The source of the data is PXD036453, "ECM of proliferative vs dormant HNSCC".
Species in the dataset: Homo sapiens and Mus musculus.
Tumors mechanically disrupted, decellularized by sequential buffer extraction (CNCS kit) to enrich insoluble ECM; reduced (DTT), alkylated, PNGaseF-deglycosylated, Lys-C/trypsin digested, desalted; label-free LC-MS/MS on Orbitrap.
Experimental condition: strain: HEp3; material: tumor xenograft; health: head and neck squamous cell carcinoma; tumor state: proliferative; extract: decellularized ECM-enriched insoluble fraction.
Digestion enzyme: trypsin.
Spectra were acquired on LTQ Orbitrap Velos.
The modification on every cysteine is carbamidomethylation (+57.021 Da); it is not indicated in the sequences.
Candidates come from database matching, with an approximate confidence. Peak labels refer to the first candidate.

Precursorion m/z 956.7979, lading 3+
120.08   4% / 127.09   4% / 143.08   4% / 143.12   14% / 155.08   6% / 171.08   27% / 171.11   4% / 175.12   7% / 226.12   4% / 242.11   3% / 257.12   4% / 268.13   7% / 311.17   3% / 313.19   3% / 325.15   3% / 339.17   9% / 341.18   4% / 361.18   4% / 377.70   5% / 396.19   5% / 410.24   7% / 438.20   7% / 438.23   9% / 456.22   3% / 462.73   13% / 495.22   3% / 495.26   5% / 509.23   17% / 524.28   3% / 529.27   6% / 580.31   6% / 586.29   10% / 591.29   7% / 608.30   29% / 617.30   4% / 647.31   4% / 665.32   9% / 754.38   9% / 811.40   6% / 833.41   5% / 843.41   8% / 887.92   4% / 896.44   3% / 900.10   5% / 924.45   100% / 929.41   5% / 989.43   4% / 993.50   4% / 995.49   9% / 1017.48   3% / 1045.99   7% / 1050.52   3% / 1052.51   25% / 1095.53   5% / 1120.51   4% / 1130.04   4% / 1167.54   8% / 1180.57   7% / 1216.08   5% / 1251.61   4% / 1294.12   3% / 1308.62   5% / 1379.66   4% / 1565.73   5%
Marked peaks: 175.12 [y1+], 361.18 [y3+], 529.27 [y5+], 586.29 [y6+], 754.38 [y8+], 377.70 [y8++], 811.40 [y9+], 924.45 [y10+], 462.73 [y10++], 995.49 [y11+], 1052.51 [y12+], 1180.57 [y13+], 1251.61 [y14+], 1308.62 [y15+], 1379.66 [y16+], 1565.73 [y18+], 1017.48 [y23++], 1045.99 [y24++], 1095.53 [y25++], 1216.08 [y28++], 900.10 [y31+++], 171.11 [b2+], 341.18 [b4+], 438.23 [b5+], 608.30 [b7+], 617.30 [y14-H2O++], 143.12 [a2+], 313.19 [a4+], 410.24 [a5+], 580.31 [a7+], 127.09 [internal GP-CO], 143.08 [internal P[+15.9949]G-CO], 155.08 [internal GP], 171.08 [internal P[+15.9949]G], 226.12 [internal GPA], 242.11 [internal P[+15.9949]GA], 257.12 [internal GAQ], 268.13 [internal P[+15.9949]GP], 325.15 [internal GPP[+15.9949]G], 339.17 [internal PP[+15.9949]GA], 396.19 [internal P[+15.9949]GPAG], 438.20 [internal P[+15.9949]GPP[+15.9949]G], 495.26 [internal PP[+15.9949]GAVG], 509.23 [internal P[+15.9949]GPP[+15.9949]GA]
Top candidate: GLP[+15.9949]GPP[+15.9949]GAVGPAGKDGEAGAQGAP[+15.9949]GPAGPAGER
Chance of being right: 0.70
Observed mass: 2867.372 Da